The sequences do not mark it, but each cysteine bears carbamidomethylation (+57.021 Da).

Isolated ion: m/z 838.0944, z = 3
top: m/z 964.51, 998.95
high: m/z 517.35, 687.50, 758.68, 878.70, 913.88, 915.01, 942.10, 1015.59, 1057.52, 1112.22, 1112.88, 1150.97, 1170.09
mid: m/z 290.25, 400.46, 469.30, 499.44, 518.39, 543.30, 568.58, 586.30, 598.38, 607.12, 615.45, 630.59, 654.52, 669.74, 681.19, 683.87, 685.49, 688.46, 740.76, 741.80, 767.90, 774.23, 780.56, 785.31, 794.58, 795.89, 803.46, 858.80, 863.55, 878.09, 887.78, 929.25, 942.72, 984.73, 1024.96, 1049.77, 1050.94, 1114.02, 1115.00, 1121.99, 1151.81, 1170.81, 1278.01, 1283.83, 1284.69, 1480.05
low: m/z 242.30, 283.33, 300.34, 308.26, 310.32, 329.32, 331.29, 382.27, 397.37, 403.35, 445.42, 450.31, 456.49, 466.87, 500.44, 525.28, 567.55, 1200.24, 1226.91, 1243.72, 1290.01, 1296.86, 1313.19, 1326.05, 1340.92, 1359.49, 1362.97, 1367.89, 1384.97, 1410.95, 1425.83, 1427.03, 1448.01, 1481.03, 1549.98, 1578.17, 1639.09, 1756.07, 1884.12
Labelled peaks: y2 at 290.25 | y3 at 403.35 | y4 at 517.35 | y5 at 630.59 | y6 at 687.50 | y7 at 758.68 | y8 at 887.78 | y9 at 1015.59 | y11²⁺ at 615.45 | y19²⁺ at 1057.52 | y20²⁺ at 1121.99 | b5 at 586.30 | b6 at 685.49 | b9 at 984.73 | b10 at 1170.81 | b11 at 1283.83 | b12 at 1384.97 | b15²⁺ at 878.09 | b16²⁺ at 913.88 | b17²⁺ at 942.10 | b18²⁺ at 998.95 | b20²⁺ at 1112.22 | b4-H2O at 469.30 | b12-H2O²⁺ at 683.87 | y4 M+1 at 518.39 | y6 M+1 at 688.46 | b11 M+1 at 1284.69
Best match: (+42.01)-VEESVVNQGWITLQEAGINLDR, probability 90%
Chemical formula: C109H174N30O38; Theoretical neutral mass: 2511.2605 Da; Intensity explained: 47%; Cleavages seen: 16 of 21; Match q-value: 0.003; Source protein: Bifunctional ligase/repressor BirA (birA, P06709); Location: 214-235; Neutral mass: 2511.261 Da; Stretches of unproven order: V1-E2, S4-V5, N7-G9, D21-R22

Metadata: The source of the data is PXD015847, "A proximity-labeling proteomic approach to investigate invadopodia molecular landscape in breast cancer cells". The sample originates from Homo sapiens. The sample: strain: MDA-MB-231; material: cells; extract: avidin pulldown of biotinylated proteins. Peptides were generated by digestion with trypsin. The instrument was LTQ Orbitrap Velos. Fragments were measured at unit resolution, so match them within 0.5 m/z.